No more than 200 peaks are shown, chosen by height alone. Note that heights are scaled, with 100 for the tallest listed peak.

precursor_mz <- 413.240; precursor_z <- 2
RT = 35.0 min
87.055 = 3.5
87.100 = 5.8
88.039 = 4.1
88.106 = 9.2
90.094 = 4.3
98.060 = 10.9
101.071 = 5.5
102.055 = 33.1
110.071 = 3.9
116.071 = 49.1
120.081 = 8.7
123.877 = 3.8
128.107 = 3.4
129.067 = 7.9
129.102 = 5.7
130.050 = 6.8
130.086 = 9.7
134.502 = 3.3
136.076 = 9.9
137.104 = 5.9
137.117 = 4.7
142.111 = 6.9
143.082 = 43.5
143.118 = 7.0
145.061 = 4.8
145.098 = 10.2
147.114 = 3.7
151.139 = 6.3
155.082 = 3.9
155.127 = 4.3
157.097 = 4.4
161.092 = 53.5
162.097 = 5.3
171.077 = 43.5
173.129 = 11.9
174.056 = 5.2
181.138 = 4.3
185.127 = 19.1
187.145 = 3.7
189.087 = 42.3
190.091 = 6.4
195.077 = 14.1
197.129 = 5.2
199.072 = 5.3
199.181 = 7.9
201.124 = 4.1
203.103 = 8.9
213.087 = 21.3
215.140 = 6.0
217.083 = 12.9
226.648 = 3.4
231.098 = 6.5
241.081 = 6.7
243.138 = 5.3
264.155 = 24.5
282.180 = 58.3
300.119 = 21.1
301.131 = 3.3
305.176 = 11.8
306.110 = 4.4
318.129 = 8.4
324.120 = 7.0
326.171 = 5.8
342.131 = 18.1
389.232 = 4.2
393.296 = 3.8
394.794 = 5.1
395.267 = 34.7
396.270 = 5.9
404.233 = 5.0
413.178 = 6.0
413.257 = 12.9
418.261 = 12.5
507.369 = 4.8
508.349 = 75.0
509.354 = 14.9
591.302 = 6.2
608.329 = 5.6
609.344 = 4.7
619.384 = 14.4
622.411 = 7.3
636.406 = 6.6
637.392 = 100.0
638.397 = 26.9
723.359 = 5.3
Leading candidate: STELIPR(+10) (prob. 0.98)
Modified residues: a heavy SILAC label on R7 | Theoretical neutral mass: 824.4631 Da | Bonds covered: 5 of 6 | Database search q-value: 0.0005 | Neutral mass: 824.465 Da
Fragment annotation: 637.392 (y5), 508.349 (y4), 282.180 (y2), 161.092 (a2), 171.077 (b2-18), 189.087 (b2), 395.267 (y3), 102.055 (imm E), 638.397 (y5 13C), 213.087 (internal TE-18), 300.119 (b3-18), 185.127 (y1), 509.354 (y4 13C), 619.384 (y5-18), 203.103 (internal TE-28), 318.129 (b3), 231.098 (internal TE), 190.091 (b2 13C), 396.270 (y3 13C), 162.097 (a2 13C), 404.233 (parent-18^2+)

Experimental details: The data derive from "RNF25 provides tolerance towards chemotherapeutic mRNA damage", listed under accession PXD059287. The sample was taken from Homo sapiens. The proteins underwent trypsin digestion. Precursors were fragmented using HCD; instrument: Q Exactive Plus.